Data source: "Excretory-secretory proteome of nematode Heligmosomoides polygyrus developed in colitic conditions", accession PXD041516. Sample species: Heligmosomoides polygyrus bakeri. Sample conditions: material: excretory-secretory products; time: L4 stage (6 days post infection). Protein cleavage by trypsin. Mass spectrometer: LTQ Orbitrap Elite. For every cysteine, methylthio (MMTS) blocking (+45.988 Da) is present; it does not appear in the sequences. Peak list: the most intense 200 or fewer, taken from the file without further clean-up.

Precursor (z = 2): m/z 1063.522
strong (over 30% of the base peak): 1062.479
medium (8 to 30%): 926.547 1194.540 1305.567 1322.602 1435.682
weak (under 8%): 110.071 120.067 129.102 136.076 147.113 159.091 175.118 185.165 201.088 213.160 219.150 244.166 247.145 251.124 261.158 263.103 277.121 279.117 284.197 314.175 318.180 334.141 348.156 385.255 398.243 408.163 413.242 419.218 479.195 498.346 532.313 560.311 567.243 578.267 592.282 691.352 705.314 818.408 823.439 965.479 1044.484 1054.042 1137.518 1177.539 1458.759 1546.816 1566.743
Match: VIAEFMIQGGDFINGDGTGGK
Confidence: 90%
Modified residues: none; Elemental formula: C93H144N24O31S; Calculated monoisotopic mass: 2125.0150 Da; Protein: Peptidyl-prolyl cis-trans isomerase (HPBE_LOCUS4776, A0A183FEH2); Location: 83-103; Species: Heligmosomoides polygyrus; Neutral mass: 2125.029 Da; Residues whose order the peaks leave open: V1-I2, G10-D11, N14-T18
Identified fragments:
129.10	y1-H2O
147.11	y1
185.17	a2
201.09	AE internal
213.16	b2
251.12	FM-CO internal
261.16	y3
263.10	DF internal
277.12	EF internal
279.12	FM internal
284.20	b3
314.18	IAE internal
348.16	AEF internal
408.16	EFM internal
413.24	b4
479.20	AEFM internal
532.31	a5
560.31	b5
691.35	b6
705.31	y8
818.41	y9
965.48	y10
1137.52	y12
1194.54	y13
1305.57	y14-NH3
1322.60	y14
1435.68	y15
1566.74	y16